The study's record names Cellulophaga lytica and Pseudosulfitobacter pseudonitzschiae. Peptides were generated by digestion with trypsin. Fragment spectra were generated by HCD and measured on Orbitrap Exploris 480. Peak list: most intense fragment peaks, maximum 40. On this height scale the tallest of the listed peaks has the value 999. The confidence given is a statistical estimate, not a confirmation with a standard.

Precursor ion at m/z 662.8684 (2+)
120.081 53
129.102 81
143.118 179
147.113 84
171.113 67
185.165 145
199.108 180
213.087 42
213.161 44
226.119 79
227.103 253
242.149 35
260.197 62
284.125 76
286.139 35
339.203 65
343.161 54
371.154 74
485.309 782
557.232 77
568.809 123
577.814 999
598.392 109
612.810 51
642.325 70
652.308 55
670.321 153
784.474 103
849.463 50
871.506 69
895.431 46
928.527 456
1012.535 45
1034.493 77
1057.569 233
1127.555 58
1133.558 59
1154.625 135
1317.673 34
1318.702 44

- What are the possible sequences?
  {"GLPEGSWIPQIK": "firm, 99%"}

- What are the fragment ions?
  y(10)^2 577.814 | y(4) 485.309 | y(8) 928.527 | internal-PE 227.103 | y(9) 1057.569 | internal-PE-CO 199.108 | a(2) 143.118 | internal-PEGSWI 670.321 | y(10) 1154.625 | y(10)-H2O^2 568.809 | y(5) 598.392 | y(6) 784.474 | y(1) 147.113 | y(1)-H2O 129.102 | internal-PQ 226.119 | internal-PEGSW 557.232 | internal-PEG 284.125 | internal-PEGS 371.154 | y(7) 871.506 | b(2) 171.113 | internal-IPQ 339.203 | y(2) 260.197 | internal-QI 242.149

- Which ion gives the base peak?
  What appears at m/z 577.814 is y(10)^2, namely the last 10 residues (PEGSWIPQIK), charge 2+.

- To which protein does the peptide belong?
  Sortilin N-terminal domain-containing protein (Celly_2529, F0RIK2, Cellulophaga lytica), residues 599 to 610.

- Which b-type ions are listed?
  b2.

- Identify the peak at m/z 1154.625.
  You are looking at y(10) at m/z 1154.625, which corresponds to the last 10 residues (PEGSWIPQIK), charge 1+.